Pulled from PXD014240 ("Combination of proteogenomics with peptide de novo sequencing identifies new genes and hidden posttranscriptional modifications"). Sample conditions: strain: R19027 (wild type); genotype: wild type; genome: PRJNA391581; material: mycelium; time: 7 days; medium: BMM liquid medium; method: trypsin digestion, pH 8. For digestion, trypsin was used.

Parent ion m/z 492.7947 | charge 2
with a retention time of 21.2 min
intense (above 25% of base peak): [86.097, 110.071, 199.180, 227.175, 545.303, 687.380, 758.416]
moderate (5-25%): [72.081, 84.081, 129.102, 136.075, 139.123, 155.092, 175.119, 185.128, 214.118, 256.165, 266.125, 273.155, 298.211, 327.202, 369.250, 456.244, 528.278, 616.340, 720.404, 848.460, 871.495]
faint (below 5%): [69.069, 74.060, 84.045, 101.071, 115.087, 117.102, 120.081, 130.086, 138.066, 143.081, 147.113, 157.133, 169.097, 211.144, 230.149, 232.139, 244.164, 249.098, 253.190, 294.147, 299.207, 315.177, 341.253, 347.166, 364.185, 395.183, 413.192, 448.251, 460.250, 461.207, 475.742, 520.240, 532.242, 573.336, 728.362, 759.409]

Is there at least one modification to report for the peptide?
No reportable modification.

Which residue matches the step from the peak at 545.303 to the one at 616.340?
A residue mass of 71.037, that of alanine (A), matches the observed gap of 71.037.

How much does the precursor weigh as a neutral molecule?
Neutral mass = 2 × (m/z − 1.00728) = 983.575 Da.

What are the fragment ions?
y1 175.119
y4 448.251
y5 545.303
y5^2 273.155
y6 616.340
y7 687.380
y8 758.416
y9 871.495
b2 227.175
b3 298.211
b4 369.250
y5-17 528.278
a2 199.180
a4 341.253
internal AA-28 115.087
internal AA 143.081
internal LA-28 157.133
internal AP 169.097
internal LA 185.128
internal AAA 214.118
internal LAA 256.165
internal LAAA 327.202
imm. T 74.060
imm. L/I 86.097

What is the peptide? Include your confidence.
ILAAAPATTR
ID confidence: firm
Looks chimeric with: HQFIIGDR, 2+, precursor 493.26. Ions: b2 266.125, y3 347.166, b3 413.192, y4 460.250, y5 573.336, y6 720.404, y7 848.460